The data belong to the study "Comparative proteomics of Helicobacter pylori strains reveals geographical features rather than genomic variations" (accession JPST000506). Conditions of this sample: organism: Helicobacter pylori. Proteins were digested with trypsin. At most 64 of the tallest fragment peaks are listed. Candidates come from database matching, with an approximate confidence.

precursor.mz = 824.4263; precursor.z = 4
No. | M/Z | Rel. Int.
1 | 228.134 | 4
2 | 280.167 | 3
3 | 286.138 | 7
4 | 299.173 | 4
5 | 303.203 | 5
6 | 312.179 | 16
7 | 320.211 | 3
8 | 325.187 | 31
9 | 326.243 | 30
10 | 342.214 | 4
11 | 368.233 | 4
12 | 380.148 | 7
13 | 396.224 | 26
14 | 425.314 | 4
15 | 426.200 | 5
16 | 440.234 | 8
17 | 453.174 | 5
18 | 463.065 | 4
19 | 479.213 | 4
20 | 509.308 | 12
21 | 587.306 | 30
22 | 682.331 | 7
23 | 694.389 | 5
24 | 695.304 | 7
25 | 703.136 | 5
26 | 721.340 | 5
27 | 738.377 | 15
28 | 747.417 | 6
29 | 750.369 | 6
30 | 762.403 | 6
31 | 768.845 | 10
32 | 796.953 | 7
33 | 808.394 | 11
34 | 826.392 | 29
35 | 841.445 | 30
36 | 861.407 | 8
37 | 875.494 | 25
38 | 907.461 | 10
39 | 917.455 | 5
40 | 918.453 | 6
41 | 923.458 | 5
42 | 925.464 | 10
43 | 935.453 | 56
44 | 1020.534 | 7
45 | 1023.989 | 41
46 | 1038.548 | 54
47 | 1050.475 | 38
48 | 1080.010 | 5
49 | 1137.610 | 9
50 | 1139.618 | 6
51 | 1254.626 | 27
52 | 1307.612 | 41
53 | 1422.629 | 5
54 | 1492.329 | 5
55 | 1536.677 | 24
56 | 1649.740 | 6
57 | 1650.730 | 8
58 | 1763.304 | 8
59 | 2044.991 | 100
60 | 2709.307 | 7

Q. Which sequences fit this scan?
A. LVIVSFTDYVLPNLALNDGSLDANYFQHR
Probability: 0.99
Alternatives: none close

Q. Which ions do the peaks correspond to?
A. 228.13 [NL internal], 299.17 [NLA internal], 312.18 [y2], 325.19 [LPN internal], 326.24 [b3], 380.15 [TDY internal], 396.22 [PNLA internal], 425.31 [b4], 440.23 [y3], 479.21 [TDYV internal], 509.31 [PNLAL internal], 587.31 [y4], 682.33 [y18+++], 750.37 [y5], 768.85 [y13++], 875.49 [b8], 917.46 [y16++], 935.45 [y7], 1020.53 [b9-H2O], 1038.55 [b9], 1050.48 [y8], 1137.61 [b10], 1307.61 [y11], 1422.63 [y12], 1536.68 [y13], 1649.74 [y14], 1650.73 [y14 isotope], 2044.99 [y18]

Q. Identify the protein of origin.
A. Lipoprotein (C2842_08120, A0AAC8N3Q8, Helicobacter pylori), residues 66 to 94 (not unique: other genes encoding it, 30).

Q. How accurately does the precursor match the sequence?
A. Theory gives m/z 824.4253; the error is then +1.2 ppm.

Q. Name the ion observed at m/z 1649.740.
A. That's y14 at m/z 1649.740, in other words the last 14 residues (LNDGSLDANYFQHR), charge 1+.